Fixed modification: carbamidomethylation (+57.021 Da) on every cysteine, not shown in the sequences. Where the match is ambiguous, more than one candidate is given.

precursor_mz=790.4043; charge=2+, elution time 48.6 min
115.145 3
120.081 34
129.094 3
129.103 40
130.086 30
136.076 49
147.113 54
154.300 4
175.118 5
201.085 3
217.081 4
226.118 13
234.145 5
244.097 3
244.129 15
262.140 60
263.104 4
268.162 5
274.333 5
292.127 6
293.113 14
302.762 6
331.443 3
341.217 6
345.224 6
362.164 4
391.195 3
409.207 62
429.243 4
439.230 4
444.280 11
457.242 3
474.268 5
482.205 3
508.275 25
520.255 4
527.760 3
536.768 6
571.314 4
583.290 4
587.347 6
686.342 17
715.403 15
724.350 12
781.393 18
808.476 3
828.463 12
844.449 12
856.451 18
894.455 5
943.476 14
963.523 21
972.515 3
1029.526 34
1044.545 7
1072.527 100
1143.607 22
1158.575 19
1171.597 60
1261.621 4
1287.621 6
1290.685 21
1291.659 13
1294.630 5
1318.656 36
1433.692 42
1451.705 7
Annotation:
immonium F	120.081
y1-H2O	129.103
y1-NH3	130.086
y1	147.113
internal SE	217.081
y2-H2O	244.129
y2	262.140
internal FD	263.104
b3-H2O	268.162
y3-H2O	391.195
y3	409.207
y4	508.275
b10-H2O++	527.760
b10++	536.768
b5	571.314
y10++	583.290
b6	686.342
y6	724.350
p-H2O++	781.393
b8	856.451
y8	894.455
b9	943.476
b10	1072.527
b11	1171.597
y11	1294.630
b12	1318.656
b13	1433.692
Interpretation: ATIERDGISEVFDK
Posterior probability: 0.99
Not ruled out: none
Elemental formula: C68H110N18O25; Precursor mass error: +3.2 ppm; Share of listed intensity explained: 65%; Bonds covered: 10 of 13; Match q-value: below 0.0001; Protein: Aconitate hydratase, mitochondrial (mAcon1, Q9VIE8); Location: 433-446; Precursor neutral mass: 1578.794 Da
Likely interfering peptide: GAYEEGQEQLEAVR, 2+, precursor 789.87. Ions: y1 175.118, b3 292.127, y3 345.224, y4 474.268, y5 587.347, y6 715.403, y7 844.449, y8 972.515, y9 1029.526, y10 1158.575, y11 1287.621

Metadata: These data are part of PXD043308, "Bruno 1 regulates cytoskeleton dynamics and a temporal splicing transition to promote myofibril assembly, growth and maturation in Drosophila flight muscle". organism=Drosophila melanogaster. Sample details: material: flight muscle. Proteins were subjected to digestion with trypsin. Spectra were recorded on Q Exactive HF using HCD fragmentation.